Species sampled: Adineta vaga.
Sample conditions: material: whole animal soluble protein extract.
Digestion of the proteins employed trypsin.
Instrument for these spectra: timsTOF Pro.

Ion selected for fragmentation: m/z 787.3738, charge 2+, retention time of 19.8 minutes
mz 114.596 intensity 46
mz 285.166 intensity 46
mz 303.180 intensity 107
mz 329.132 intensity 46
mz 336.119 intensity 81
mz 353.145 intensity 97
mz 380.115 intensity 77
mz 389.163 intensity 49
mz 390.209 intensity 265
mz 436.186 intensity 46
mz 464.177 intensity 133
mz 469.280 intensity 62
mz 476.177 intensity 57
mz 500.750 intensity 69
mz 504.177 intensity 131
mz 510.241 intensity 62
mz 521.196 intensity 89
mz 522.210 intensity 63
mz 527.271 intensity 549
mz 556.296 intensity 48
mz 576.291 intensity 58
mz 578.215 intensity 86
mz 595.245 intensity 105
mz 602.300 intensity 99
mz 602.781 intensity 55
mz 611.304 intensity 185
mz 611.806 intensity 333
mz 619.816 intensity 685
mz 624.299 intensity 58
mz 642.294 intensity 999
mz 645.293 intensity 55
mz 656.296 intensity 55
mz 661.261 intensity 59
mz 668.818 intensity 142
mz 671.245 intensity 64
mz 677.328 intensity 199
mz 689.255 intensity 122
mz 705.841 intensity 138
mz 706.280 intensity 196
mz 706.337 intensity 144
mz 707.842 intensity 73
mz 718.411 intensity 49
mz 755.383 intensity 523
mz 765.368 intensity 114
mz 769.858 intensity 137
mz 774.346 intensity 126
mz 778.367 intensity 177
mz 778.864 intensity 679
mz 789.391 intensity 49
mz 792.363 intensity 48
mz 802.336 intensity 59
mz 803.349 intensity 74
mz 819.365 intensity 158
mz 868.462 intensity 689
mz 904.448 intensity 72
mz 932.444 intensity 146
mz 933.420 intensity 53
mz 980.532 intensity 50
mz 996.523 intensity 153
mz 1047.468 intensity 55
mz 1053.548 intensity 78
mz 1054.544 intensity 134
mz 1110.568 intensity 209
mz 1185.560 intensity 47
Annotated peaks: 303.180 [y2+], 390.209 [y3+], 527.271 [y4+], 642.294 [y5+], 755.383 [y6+], 868.462 [y7+], 996.523 [y8+], 1053.548 [y9+], 1110.568 [y10+], 619.816 [y11++], 677.328 [y12++], 705.841 [y13++], 336.119 [b3+], 464.177 [b4+], 521.196 [b5+], 578.215 [b6+], 706.280 [b7+], 819.365 [b8+], 932.444 [b9+], 1047.468 [b10+], 285.166 [y2-H2O+], 510.241 [y4-NH3+], 611.304 [y11-NH3++], 668.818 [y12-NH3++], 504.177 [b5-NH3+], 689.255 [b7-NH3+], 802.336 [b8-NH3+], 436.186 [a4+], 904.448 [a9+], 778.367 [p-H2O++], 778.864 [p-NH3++], 706.337 [y13++ iso1]
Top candidate: YGDQGGQLIDHSQR
Match confidence: 0.99
Modifications: none; Formula: C65H100N22O24; Calculated mass: 1572.7281 Da; Precursor mass error: +3.2 ppm; Matched intensity: 75%; Bonds covered: 12 of 13; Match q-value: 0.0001; Order taken from the database: Q13-R14